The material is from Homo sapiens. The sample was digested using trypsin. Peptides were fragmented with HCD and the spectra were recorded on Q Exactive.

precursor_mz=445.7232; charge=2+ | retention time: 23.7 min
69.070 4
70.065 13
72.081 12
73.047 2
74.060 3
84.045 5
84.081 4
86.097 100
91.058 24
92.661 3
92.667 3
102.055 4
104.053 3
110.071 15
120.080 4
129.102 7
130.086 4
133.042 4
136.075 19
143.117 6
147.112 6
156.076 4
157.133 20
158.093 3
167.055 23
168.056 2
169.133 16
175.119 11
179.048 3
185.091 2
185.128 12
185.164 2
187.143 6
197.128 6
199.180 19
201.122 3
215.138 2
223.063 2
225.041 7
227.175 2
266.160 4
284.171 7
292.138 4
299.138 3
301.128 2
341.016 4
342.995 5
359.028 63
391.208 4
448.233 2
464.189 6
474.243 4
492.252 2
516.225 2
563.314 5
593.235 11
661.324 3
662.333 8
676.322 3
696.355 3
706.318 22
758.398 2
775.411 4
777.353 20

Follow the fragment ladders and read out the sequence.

The neutral mass is 889.432 Da for the 2+ precursor at m/z 445.7232.

y series read C-terminus first; origin at water plus a proton (19.018):
y1 175.119: +156.101 = R
y3 464.189: +289.070 = a gap that may be C(+57.02) + E (this step gives no order)
y4 593.235: +129.046 = E
y5 706.318: +113.083 = L/I
y6 777.353: +71.035 = A
Gap from the last y ion to MH+: 113.09 = L/I

These steps get as far as LALE(289.070 Da)R, leaving the gaps open. Each L may be isoleucine.

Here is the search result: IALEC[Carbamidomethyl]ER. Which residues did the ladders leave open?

C[Carbamidomethyl]E weighs 289.073, for the gap of 289.070.
The whole peptide comes to 889.433 Da, against 889.432 measured.

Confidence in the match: secure, 98%
Explained peaks:
175.119 y1+
464.189 y3+
593.235 y4+
706.318 y5+
777.353 y6+
185.128 b2+
158.093 y1-NH3+
157.133 a2+
84.045 immonium E-H2O
86.097 immonium L/I
102.055 immonium E
133.042 immonium C(cam)